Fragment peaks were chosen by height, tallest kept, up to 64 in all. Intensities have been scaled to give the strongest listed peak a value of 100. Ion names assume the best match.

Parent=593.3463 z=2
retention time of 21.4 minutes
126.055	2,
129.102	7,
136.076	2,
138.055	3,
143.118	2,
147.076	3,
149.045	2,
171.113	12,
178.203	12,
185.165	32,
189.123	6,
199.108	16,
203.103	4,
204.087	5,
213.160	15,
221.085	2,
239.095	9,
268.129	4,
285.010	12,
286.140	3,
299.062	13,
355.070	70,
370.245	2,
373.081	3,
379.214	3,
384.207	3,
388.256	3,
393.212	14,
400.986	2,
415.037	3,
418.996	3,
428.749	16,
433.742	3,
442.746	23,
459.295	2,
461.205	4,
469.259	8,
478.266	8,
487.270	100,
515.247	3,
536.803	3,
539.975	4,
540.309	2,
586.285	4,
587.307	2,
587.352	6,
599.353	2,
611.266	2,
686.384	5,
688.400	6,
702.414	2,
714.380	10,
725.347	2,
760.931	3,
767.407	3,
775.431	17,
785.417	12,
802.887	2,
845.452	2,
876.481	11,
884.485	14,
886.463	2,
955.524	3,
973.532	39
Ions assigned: y11++ at 487.27; y11 at 973.53; a2 at 185.17; y9 at 775.43; internal PT at 199.11; b2 at 213.16; y2-H2O at 171.11; y10 at 876.48; y11-H2O++ at 478.27; y2 at 189.12; y8 at 688.40; y7 at 587.35; internal PTS-H2O at 268.13; internal PTSTGA at 515.25; y12++ at 536.80; y4 at 388.26; y9-H2O++ at 379.21; internal PTS at 286.14; y11-H2O at 955.52; b12-NH3++ at 540.31; y4-H2O at 370.25; y5 at 459.30
Hits:
- IVPTSTGAAKAVA | 99%
PTMs: none
Monoisotopic mass: 1184.6765 Da
Mass error: +1.3 ppm
Bond coverage: 9 of 12
Measured neutral mass: 1184.678 Da
Order not shown by the fragments: G7-A8, K10-A11, V12-A13

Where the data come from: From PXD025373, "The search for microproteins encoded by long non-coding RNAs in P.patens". Sample source (organism): Physcomitrium patens. Conditions of this sample: material: gametophore; extract: endogenous peptides. There was no protease digestion in this experiment. Instrument: Q Exactive HF; fragmentation: HCD.